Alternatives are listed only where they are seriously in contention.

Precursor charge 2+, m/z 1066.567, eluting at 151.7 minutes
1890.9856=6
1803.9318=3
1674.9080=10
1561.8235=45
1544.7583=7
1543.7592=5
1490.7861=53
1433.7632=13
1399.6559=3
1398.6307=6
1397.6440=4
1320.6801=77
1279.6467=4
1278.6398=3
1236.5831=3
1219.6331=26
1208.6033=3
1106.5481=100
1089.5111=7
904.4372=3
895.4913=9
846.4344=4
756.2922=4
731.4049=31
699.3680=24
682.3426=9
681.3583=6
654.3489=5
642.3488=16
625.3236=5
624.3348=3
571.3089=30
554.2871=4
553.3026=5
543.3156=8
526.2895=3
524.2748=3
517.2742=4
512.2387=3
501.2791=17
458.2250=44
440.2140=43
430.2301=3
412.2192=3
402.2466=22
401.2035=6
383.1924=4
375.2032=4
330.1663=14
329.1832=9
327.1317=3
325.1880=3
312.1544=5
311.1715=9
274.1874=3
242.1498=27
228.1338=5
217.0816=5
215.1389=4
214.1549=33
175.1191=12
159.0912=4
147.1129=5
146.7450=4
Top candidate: [+57.0215]-ALSEIAGITLPYDTLDQVR, probability 45% / something else, probability 55%
Peak annotations: 175.12 y1; 214.15 a2; 215.14 internal-IT; 217.08 internal-SE; 228.13 internal-QV; 242.15 b2; 274.19 y2; 311.17 b3-H2O; 312.15 internal-LSE-H2O; 329.18 b3; 330.17 internal-LSE; 401.20 internal-SEIA; 402.25 y3; 430.23 a4; 440.21 b4-H2O; 458.23 b4; 517.27 y4; 543.32 a5; 553.30 b5-H2O; 571.31 b5; 624.33 b6-H2O; 642.35 b6; 681.36 b7-H2O; 699.37 b7; 731.40 y6; 846.43 y7; 895.49 b9-H2O; 1106.55 y9; 1219.63 y10; 1320.68 y11; 1433.76 y12; 1490.79 y13; 1561.82 y14; 1674.91 y15; 1890.99 y17

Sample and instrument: Sample from Mus musculus. Experimental condition: genotype: wild type. Digestion was done with trypsin. Spectra from Q Exactive Plus, fragmentation method HCD.